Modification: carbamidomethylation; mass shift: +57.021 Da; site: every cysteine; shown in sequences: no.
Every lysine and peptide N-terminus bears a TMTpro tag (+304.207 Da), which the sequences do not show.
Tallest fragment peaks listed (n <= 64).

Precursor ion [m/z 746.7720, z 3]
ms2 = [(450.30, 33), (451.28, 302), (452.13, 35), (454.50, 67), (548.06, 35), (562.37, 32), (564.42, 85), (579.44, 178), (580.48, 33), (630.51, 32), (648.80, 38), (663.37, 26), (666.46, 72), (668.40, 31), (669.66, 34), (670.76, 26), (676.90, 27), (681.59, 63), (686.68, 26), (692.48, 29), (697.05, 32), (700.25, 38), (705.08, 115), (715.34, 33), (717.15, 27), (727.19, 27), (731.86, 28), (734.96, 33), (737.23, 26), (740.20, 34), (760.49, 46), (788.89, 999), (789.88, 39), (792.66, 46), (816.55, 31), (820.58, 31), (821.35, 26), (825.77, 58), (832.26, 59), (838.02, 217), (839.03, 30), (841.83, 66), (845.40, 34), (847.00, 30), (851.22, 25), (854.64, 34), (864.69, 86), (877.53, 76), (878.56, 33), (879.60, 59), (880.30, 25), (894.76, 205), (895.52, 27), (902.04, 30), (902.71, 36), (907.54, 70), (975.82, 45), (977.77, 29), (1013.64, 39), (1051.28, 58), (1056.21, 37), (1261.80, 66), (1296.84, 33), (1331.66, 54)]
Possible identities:
1) IVCSIPEDLPFVLK, 0.90
PTMs: only the fixed ones; Calculated mass: 2237.2991 Da; Backbone bonds with an ion: 5 of 13; Taxon: Homo sapiens; Stretches of unproven order: I1-I5, P6-L9, P10-F11
Assignments: 451.28 = y1; 452.13 = y1 isotope; 564.42 = y2; 663.37 = y3; 788.89 = b11^2+; 838.02 = b12^2+; 877.53 = b5; 878.56 = b5 isotope; 894.76 = b13^2+; 907.54 = y5; 1331.66 = b9

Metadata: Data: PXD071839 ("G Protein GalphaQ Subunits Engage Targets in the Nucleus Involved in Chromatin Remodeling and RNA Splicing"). The specimen is from Homo sapiens. Experimental condition: strain: HEK293A; material: cells; extract: streptavidin pulldown of biotinylated proteins; multiplexed conditions: Galphaq(Q209L)-TurboID, Galphaq(wild type)-TurboID, TurboID-CaaX control. Proteins were subjected to digestion with trypsin. Instrument = Orbitrap Fusion; fragmentation = CID. Fragment m/z values are accurate only to about 0.5.